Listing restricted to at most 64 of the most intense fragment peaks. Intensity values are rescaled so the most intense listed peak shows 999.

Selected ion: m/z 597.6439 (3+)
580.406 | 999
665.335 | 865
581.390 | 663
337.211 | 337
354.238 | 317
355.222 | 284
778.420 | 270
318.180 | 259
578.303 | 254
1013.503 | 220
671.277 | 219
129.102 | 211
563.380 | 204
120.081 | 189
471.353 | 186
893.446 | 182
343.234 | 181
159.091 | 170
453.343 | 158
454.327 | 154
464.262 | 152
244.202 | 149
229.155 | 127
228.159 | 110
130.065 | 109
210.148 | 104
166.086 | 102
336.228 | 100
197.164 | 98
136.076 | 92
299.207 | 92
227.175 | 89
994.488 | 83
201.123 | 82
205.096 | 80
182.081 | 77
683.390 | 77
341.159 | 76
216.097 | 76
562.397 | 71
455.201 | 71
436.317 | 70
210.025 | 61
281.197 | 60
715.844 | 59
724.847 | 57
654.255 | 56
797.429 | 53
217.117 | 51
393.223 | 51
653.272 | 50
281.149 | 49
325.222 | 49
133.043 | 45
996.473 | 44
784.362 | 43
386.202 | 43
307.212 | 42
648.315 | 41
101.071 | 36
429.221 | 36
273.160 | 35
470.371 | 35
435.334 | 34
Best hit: KTLPGWNTDISNARAF
Probability: 99%
PTMs: none; Molecular formula: C80H123N23O24; Precursor error: -0.7 ppm; Share of listed intensity explained: 38%; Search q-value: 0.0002; Source protein: Adenylosuccinate synthetase isozyme 2 (ADSS2, P30520); Neutral mass: 1789.910 Da; Residues whose order the peaks leave open: K1-L3, P4-W6, R14-A15
Assigned peaks: immonium F 120.081 | immonium W 159.091 | y1 166.086 | b3-H2O 325.222 | internal-PGW 341.159 | b3 343.234 | internal-ISNA 386.202 | y3 393.223 | internal-SNAR 429.221 | internal-PGWN 455.201 | y4 464.262 | y5 578.303 | y6-NH3 648.315 | y6 665.335 | internal-PGWNTD 671.277 | b6 683.390 | y13-H2O++ 715.844 | y13++ 724.847 | y7 778.420 | b7 797.429 | y8 893.446 | y9 994.488 | b9-NH3 996.473 | b9 1013.503

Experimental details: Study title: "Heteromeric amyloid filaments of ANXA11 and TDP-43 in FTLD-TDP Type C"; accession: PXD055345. The analysed material came from Homo sapiens. Sample conditions: material: prefrontal cortex, sarkosyl-insoluble filament extract; clinical group: FTLD-TDP type C; extract: sarkosyl-insoluble, chymotrypsin digest; fraction: 2. Protein cleavage by chymotrypsin. The measurements used Q Exactive Plus as the mass spectrometer and HCD for fragmentation.